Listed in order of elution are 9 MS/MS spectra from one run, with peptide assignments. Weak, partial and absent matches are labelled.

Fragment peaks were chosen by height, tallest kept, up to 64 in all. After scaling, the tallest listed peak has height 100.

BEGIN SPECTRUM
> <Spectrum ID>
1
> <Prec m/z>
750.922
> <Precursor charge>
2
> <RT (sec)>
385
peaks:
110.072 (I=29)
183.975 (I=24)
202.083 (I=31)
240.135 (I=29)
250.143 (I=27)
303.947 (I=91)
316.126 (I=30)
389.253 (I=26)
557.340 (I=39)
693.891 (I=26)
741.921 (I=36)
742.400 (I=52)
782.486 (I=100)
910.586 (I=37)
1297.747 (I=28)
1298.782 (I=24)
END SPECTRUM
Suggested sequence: SNNFQKPKPAK(cam)GK
Assignment confidence: more likely than not
Precursor neutral mass: 1499.829 Da
Assigned peaks: 202.08 is b2 | 316.13 is b3 | 389.25 is y3 | 557.34 is y5 | 741.92 is parent-H2O++ | 742.40 is parent-NH3++ | 782.49 is y7 | 910.59 is y8

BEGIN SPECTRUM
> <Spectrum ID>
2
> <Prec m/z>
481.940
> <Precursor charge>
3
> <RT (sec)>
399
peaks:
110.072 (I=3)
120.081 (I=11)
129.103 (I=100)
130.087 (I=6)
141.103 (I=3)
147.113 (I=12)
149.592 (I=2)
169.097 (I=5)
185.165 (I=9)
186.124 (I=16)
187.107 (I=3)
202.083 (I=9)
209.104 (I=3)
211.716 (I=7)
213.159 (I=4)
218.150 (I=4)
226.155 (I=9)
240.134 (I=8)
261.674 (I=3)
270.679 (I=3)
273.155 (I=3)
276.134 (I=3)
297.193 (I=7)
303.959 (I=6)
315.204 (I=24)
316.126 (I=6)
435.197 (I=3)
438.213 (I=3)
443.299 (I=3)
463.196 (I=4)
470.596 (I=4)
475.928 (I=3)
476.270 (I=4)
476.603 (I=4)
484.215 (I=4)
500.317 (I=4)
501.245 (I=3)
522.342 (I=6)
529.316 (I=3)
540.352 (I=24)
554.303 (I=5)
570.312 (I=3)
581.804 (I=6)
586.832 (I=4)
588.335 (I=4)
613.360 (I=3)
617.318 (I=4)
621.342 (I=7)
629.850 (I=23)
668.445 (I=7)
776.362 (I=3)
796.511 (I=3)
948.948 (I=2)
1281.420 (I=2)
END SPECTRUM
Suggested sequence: GKSNNFQKPKPAK
Assignment confidence: almost certain
Modifications: none; Theoretical neutral mass: 1442.7994 Da; Bonds covered: 11 of 12; Precursor neutral mass: 1442.798 Da; Order taken from the database: G1-K2
Assigned peaks: 120.08 is immonium F | 129.10 is y1-H2O | 130.09 is y1-NH3 | 147.11 is y1 | 149.59 is y3-NH3++ | 169.10 is b2-NH3 | 186.12 is b2 | 202.08 is int(SN) | 218.15 is y2 | 226.16 is int(KP) | 270.68 is y5++ | 273.16 is b3 | 276.13 is int(FQ) | 297.19 is y3-H2O | 315.20 is y3 | 316.13 is int(SNN) | 443.30 is y4 | 463.20 is int(SNNF) | 476.27 is parent-NH3+++ | 476.60 is parent-NH3+++ M+1 | 484.22 is b5-NH3 | 501.25 is b5 | 529.32 is y9++ | 540.35 is y5 | 621.34 is y11-NH3++ | 629.85 is y11++ | 668.45 is y6 | 776.36 is b7 | 796.51 is y7

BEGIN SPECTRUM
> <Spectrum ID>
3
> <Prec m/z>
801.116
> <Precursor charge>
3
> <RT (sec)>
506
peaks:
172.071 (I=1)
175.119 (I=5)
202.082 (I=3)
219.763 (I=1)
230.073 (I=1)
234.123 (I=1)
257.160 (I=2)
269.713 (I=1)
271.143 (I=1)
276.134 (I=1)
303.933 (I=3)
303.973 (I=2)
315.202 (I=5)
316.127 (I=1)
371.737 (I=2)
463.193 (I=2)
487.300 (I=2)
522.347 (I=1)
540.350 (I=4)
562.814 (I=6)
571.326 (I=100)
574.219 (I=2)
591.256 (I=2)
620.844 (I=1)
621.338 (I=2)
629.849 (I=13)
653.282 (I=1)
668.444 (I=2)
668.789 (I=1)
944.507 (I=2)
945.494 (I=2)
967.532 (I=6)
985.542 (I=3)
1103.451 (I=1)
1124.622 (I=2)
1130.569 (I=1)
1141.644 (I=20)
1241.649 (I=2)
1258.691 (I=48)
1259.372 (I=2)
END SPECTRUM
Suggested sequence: unassigned
Precursor neutral mass: 2400.326 Da

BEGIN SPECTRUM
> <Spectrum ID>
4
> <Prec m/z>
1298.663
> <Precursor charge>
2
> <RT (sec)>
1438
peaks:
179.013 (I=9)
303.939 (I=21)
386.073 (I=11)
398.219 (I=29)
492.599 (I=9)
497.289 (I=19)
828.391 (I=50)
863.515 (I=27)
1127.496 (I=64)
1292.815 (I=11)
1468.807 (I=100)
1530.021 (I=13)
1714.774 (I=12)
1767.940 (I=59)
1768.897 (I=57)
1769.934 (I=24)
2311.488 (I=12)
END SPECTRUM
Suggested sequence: LFHVSEDPSDPNEKHPNLVHKR selected as M+1
Assignment confidence: about even
Precursor neutral mass: 2595.311 Da (M+1 peak)
Assigned peaks: 398.22 is b3 | 497.29 is b4 | 828.39 is b7 | 863.52 is y7 | 1127.50 is b10 | 1468.81 is y12 | 1714.77 is b15-H2O | 1767.94 is y15

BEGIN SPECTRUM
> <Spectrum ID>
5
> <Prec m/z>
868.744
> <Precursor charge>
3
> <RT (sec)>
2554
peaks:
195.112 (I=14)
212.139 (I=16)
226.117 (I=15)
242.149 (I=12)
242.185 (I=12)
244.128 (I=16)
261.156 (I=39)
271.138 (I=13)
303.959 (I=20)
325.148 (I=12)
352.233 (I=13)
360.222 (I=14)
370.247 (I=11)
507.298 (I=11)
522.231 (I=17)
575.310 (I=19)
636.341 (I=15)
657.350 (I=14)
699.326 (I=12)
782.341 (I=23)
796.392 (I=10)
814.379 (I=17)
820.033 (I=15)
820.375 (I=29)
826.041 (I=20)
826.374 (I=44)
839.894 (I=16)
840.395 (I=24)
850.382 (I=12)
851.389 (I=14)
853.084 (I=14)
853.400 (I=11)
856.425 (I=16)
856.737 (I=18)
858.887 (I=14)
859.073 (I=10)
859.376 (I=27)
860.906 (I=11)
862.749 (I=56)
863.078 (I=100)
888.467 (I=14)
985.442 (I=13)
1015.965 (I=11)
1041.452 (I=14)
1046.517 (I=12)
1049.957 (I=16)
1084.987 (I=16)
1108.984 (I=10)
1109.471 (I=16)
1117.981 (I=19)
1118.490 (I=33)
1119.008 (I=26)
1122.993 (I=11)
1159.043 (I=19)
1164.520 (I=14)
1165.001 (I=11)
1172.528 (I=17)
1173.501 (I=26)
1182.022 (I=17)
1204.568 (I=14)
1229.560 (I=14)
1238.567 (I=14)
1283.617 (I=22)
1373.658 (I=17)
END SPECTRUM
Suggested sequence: none found
Precursor neutral mass: 2603.210 Da

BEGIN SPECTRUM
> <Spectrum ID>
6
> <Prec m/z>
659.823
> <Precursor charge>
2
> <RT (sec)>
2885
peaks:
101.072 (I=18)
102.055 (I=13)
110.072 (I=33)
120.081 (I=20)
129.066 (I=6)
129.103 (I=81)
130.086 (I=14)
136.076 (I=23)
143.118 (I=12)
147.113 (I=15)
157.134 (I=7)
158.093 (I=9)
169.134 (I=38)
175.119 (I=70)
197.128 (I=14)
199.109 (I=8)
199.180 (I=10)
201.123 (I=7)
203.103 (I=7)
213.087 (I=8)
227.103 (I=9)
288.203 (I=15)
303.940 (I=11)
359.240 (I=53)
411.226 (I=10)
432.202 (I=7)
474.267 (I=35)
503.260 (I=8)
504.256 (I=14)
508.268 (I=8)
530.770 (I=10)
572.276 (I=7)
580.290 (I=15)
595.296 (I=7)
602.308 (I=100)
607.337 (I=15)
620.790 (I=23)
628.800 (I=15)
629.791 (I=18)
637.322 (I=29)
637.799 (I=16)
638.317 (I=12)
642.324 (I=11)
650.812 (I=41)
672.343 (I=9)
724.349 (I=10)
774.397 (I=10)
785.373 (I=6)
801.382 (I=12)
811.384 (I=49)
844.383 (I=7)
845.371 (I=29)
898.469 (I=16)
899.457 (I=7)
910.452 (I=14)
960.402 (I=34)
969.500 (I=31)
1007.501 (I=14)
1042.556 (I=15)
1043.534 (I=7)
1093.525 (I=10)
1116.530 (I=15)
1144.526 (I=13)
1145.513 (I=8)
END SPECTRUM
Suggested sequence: DTQLHLDDALR with a sodium ion in place of a proton (+21.982 Da) (unlocalised)
Assignment confidence: highly likely
Precursor neutral mass: 1317.631 Da
Assigned peaks: 101.07 is immonium Q | 110.07 is immonium H | 158.09 is y1-NH3 | 175.12 is y1 | 288.20 is y2 | 359.24 is y3 | 474.27 is y4 | 602.31 is y10++ | 650.81 is parent-H2O++ | 845.37 is b7 | 960.40 is b8 | 1116.53 is a10 | 1144.53 is b10

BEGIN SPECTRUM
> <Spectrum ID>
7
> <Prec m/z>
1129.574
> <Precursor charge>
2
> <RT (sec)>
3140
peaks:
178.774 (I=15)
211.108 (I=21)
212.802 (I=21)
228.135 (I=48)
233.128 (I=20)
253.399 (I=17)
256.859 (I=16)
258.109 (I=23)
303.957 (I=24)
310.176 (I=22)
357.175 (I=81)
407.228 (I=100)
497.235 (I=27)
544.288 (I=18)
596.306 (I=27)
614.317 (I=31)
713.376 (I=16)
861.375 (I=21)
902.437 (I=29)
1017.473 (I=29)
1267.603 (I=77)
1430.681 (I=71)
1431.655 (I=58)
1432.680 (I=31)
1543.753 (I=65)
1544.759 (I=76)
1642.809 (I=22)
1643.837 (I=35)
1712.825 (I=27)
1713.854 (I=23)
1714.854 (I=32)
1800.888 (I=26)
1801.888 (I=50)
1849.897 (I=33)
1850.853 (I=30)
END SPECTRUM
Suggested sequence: VQEVSAVLYHLDQTEHPYK selected as M+2
Assignment confidence: almost certain
Modifications: none; Theoretical neutral mass: 2255.1222 Da; Bonds covered: 13 of 18; From protein: Ryanodine receptor 1 (Ryr1, E9PZQ0); Residues: 3597-3615; Precursor neutral mass: 2257.133 Da (M+2 peak); Order taken from the database: V1-Q2, H10-L11, Q13-E15, Y18-K19
Assigned peaks: 211.11 is b2-NH3 | 228.14 is b2 | 258.11 is int(QE) | 310.18 is y2 | 357.18 is b3 | 407.23 is y3 | 544.29 is y4 | 596.31 is b6-H2O | 614.32 is b6 | 713.38 is b7 | 902.44 is y7 | 1017.47 is y8 | 1267.60 is y10 | 1430.68 is y11 | 1543.75 is y12 | 1544.76 is y12 M+1 | 1642.81 is y13 | 1712.83 is b15 | 1713.85 is y14 | 1714.85 is y14 M+1 | 1800.89 is y15 | 1801.89 is y15 M+1 | 1849.90 is b16

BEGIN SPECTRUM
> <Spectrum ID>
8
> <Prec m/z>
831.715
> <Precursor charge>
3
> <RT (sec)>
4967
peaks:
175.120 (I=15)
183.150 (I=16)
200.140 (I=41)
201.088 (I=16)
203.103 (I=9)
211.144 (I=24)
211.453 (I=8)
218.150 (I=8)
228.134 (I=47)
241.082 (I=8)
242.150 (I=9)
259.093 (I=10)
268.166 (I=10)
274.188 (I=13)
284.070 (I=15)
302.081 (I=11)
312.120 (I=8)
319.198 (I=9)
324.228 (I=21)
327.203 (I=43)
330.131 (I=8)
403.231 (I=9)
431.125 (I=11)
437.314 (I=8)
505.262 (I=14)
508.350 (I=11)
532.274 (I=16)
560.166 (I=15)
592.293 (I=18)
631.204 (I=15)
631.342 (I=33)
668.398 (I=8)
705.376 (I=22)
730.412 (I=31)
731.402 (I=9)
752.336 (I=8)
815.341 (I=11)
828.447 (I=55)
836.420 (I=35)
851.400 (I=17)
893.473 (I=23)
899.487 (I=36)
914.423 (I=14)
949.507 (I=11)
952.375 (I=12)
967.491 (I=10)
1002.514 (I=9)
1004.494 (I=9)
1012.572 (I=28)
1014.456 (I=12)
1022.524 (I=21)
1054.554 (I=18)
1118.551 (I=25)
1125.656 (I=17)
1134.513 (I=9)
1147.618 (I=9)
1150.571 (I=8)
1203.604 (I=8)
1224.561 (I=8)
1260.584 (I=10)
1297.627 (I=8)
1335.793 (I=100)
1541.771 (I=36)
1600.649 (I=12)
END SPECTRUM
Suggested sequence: C(pyrocam)SAEEALAHPFFQEYVVEEVR
Assignment confidence: more likely than not
Precursor neutral mass: 2492.123 Da
Assigned peaks: 175.12 is y1 | 274.19 is y2 | 284.07 is b3-H2O | 302.08 is b3 | 312.12 is int(AEE-H2O) | 330.13 is int(AEE) | 403.23 is y3 | 431.13 is b4 | 532.27 is y4 | 560.17 is b5 | 631.20 is b6 | 631.34 is y5 | 730.41 is y6 | 893.47 is y7 | 952.38 is b9 | 967.49 is y16++ | 1004.49 is y8-H2O | 1022.52 is y8 | 1150.57 is y9 | 1297.63 is y10 | 1541.77 is y12

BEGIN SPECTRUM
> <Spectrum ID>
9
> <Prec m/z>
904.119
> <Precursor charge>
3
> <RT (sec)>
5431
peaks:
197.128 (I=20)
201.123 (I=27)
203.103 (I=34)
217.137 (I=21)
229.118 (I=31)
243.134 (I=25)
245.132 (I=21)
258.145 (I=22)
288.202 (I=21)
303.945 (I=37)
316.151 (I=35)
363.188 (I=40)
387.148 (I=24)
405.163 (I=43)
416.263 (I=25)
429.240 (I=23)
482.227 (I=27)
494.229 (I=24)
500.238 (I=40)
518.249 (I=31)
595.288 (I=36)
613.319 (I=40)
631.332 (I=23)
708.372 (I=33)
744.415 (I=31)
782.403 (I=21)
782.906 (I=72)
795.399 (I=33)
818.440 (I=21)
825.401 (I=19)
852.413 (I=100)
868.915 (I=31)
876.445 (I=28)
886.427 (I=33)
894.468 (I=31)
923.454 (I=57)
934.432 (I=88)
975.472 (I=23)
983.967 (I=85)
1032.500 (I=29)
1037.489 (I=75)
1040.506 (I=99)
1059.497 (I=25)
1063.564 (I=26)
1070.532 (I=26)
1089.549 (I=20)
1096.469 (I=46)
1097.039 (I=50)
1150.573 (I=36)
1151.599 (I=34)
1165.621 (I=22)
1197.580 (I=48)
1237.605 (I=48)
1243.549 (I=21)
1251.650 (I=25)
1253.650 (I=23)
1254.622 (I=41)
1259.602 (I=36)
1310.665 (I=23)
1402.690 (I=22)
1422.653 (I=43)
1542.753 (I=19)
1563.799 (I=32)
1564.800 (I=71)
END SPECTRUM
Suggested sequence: no peptide assigned
Precursor neutral mass: 2709.335 Da

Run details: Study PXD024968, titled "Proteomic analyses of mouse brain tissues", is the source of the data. Source organism: Mus musculus. Digestion: trypsin. The peptide ions were fragmented by HCD; the mass spectrometer was Q Exactive HF.